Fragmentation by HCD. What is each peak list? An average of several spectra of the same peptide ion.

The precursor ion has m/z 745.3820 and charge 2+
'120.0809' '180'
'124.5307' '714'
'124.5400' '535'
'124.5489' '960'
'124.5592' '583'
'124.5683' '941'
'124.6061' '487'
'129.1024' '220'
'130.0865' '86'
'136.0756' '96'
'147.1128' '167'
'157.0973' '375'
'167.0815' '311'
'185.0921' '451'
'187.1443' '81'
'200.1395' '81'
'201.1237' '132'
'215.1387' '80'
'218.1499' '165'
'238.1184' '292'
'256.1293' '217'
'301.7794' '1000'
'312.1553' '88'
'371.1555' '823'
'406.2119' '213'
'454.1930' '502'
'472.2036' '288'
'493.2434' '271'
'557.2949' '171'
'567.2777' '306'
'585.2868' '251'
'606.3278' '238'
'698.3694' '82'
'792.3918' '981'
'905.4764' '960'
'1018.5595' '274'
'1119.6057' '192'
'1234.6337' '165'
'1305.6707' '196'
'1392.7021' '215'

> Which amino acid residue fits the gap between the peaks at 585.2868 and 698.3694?
Between the peaks lies a gap of 113.0826, matching leucine or isoleucine (L/I), for which the residue mass is 113.0841.

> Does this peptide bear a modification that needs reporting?
No.

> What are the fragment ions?
147.1128 y1 | 218.1499 y2 | 406.2119 y4 | 493.2434 y5 | 606.3278 y6 | 792.3918 y8 | 905.4764 y9 | 1018.5595 y10 | 1119.6057 y11 | 1234.6337 y12 | 1305.6707 y13 | 1392.7021 y14 | 185.0921 b2 | 256.1293 b3 | 371.1555 b4 | 472.2036 b5 | 585.2868 b6 | 698.3694 b7 | 129.1024 y1-H2O | 130.0865 y1-NH3 | 200.1395 y2-H2O | 201.1237 y2-NH3 | 167.0815 b2-H2O | 238.1184 b3-H2O | 454.1930 b5-H2O | 567.2777 b6-H2O | 157.0973 a2 | 557.2949 a6 | 187.1443 int(TI-CO) | 215.1387 int(TI)

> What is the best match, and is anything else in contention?
* PSADTIIGELSGMAK: near certain, 99%

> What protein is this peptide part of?
HTH-type transcriptional repressor NanR (nanR, P0A8W0), residues 98 to 112.

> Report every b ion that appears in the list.
b2, b3, b4, b5, b6 and b7.